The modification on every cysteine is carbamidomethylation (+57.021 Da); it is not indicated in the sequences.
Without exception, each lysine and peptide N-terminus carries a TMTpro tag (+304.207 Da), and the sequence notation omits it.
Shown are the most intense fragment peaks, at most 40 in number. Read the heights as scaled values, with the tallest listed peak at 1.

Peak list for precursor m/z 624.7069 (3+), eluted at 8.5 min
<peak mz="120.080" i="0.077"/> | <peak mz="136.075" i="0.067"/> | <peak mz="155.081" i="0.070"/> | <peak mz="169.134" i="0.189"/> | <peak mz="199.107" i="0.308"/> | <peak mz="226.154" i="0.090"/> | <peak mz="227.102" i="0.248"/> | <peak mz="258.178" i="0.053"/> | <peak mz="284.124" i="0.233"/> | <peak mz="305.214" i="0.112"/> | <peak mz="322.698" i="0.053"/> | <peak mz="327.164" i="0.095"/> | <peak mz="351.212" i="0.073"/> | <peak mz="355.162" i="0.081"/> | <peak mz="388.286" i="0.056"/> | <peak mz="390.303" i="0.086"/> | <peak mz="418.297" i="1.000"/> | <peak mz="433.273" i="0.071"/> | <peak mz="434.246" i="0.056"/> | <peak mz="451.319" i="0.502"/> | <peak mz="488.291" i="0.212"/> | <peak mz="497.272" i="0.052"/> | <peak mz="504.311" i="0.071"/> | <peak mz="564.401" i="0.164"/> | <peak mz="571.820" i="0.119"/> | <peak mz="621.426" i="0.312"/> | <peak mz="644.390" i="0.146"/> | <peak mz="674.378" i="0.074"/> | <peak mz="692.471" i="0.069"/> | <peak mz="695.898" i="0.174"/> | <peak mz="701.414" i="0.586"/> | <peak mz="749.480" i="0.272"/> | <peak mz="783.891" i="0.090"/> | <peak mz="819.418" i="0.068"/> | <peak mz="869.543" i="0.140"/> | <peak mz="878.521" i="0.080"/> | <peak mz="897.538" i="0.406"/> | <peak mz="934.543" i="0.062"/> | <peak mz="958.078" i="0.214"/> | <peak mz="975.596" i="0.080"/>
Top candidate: LPEGPVPEGAGLK
Confidence in the match: confident, 99%
Mods: only the fixed ones | Chemical formula: C73[13C]14H144N16[15N]4O24 | Calculated mass: 1871.1013 Da | Matched intensity: 74% | Backbone bonds with an ion: 10 of 12 | Organism: Homo sapiens | Order taken from the database: P2-E3, P5-V6
Ion assignments: int(GP) (155.081), int(PE-CO) (199.107), int(PE) (227.102), int(PEG) (284.124), whole tag (305.214), int(PEGA) (355.162), a1 (390.303), b1 (418.297), y1 (451.319), y7 2+ (488.291), y2 (564.401), y3 (621.426), b3 (644.390), y4 (692.471), b4 (701.414), y5 (749.480), a6 (869.543), y6 (878.521), b6 (897.538), y7 (975.596)

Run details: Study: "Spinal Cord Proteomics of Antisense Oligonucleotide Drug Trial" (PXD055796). The sample is from Homo sapiens. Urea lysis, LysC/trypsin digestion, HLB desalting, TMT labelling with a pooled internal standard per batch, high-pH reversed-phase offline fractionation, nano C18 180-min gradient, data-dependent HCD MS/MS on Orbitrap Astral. Sample conditions: run type: fraction series; material: spinal cord tissue; extract: high-pH reversed-phase peptide fraction; fraction: 87. The protein sample was treated with trypsin for digestion. Spectra were recorded on Orbitrap Astral using HCD fragmentation.